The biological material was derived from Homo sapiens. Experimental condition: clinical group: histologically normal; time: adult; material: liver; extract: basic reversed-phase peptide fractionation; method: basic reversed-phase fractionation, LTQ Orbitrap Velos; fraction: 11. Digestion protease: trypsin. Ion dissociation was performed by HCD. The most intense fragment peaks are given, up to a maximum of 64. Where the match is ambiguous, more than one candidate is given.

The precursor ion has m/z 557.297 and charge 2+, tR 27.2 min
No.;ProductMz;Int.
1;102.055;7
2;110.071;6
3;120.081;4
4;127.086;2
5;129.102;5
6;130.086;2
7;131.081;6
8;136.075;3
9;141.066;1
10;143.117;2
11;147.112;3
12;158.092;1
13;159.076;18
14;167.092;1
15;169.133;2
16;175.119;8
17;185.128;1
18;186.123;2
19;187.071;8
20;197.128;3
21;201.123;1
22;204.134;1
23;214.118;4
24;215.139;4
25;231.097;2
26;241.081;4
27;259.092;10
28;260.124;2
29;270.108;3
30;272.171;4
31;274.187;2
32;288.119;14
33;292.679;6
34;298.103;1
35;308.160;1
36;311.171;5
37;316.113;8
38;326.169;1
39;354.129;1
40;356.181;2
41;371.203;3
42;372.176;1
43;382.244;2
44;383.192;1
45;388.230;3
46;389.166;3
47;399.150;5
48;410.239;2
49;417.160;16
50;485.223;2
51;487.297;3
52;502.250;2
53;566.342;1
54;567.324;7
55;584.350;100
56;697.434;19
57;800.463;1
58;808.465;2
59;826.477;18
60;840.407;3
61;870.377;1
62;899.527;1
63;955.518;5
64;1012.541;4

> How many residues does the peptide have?
It has 10 residues.

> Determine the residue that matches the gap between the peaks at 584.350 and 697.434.
Gap: 113.084 | Match: leucine or isoleucine (L/I) | Residue mass: 113.084

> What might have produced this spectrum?
TGQ[Deamidated]EIPVNVR
Conf.: near certain
Competing matches: none

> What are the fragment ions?
584.350 y5; 697.434 y6; 826.477 y7; 159.076 b2; 417.160 b4; 288.119 b3; 259.092 int(Q[Deamidated]E); 187.071 int(GQ[Deamidated]); 175.119 y1; 316.113 int(GQ[Deamidated]E); 102.055 immonium E; 567.324 y5-NH3; 292.679 y5²⁺; 131.081 a2; 399.150 b4-H2O; 955.518 y8; 311.171 int(PVN); 1012.541 y9; 241.081 int(Q[Deamidated]E-H2O); 214.118 int(VN); 270.108 b3-H2O; 840.407 b8; 388.230 y3; 389.166 a4; 487.297 y4; 371.203 y3-NH3; 197.128 int(PV); 274.187 y2; 260.124 a3; 410.239 int(PVNV); 231.097 int(Q[Deamidated]E-CO); 169.133 int(PV-CO); 808.465 y7-H2O; 186.123 int(VN-CO); 372.176 int(Q[Deamidated]EI); 141.066 b2-H2O; 298.103 int(GQ[Deamidated]E-H2O); 158.092 y1-NH3

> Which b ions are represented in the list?
b2, b3, b4 and b8.

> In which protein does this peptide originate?
Cytosolic non-specific dipeptidase (CNDP2, Q96KP4), residues 150 to 159.